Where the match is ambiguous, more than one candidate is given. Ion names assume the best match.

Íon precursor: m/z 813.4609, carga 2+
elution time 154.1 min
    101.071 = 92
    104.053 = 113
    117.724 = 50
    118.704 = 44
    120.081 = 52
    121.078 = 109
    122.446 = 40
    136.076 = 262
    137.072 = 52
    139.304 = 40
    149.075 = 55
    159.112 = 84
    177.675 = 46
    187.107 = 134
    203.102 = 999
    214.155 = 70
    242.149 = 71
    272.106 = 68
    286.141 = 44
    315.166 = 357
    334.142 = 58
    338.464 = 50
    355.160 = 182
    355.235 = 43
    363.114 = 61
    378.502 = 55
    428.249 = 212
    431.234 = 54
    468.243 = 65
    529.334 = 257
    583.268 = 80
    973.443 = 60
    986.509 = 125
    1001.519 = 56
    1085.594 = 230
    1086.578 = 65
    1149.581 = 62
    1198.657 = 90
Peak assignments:
y5	529.334
y10	986.509
y11	1085.594
y12	1198.657
b2	187.107
b3	315.166
b4	428.249
a2	159.112
internal-GDL	286.141
internal-QII	355.235
imm(Q)	101.071
Sequences that fit:
* SVQIIVGDLGDPATLK 90%
Modifications: none
Molecular formula: C72H124N18O24
Error: +2.2 ppm
Explained intensity: 36%
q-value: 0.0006
Source protein: NAD(P)-binding domain-containing protein (LOC112277312, A0A2K1IDM6)
Protein's organism: Physcomitrium patens
Precursor neutral mass: 1624.907 Da
Residues whose order the peaks leave open: S1-V2, G7-D11, P12-K16

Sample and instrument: Source species: Physcomitrium patens. Conditions of this sample: material: protonema; treatment: low light; mixed genotypes: wild type background (plastid roGFP2 sensor line) and gr1 knockout. Proteins were digested with trypsin. For these measurements the instrument was Q Exactive and fragmentation was done by HCD.